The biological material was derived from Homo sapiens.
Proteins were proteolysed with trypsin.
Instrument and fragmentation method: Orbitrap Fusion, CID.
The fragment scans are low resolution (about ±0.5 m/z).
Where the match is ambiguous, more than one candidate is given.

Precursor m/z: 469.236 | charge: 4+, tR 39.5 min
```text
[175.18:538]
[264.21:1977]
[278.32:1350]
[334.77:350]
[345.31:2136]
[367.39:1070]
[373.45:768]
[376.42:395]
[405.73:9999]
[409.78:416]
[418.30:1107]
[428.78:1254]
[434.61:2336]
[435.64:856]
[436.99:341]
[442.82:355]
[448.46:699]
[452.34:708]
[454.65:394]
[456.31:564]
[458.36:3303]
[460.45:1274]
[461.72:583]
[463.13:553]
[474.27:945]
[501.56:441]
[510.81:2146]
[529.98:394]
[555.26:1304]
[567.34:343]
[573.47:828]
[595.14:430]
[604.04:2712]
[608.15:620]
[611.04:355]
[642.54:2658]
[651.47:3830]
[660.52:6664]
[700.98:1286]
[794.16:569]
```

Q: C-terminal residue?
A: Arginine [R].

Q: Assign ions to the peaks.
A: 175.18 = y1, 345.31 = y3, 474.27 = y4, 573.47 = y5, 604.04 = y10(2+), 418.30 = b2, 555.26 = b3, 278.32 = b3(2+), 334.77 = b4(2+), 367.39 = b7(3+), 608.15 = b8(2+), 405.73 = b8(3+), 651.47 = b9(2+), 700.98 = b10(2+), 510.81 = b11(3+), 794.16 = b12(2+), 456.31 = y4-18, 434.61 = b9(3+) or y11-18(3+), 642.54 = b9-18(2+) or y6-18, 660.52 = y6 or y11(2+)

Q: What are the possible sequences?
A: [TMT6plex]-MGHLC[Carbamidomethyl]RDDSVEGLR (prob. 0.99)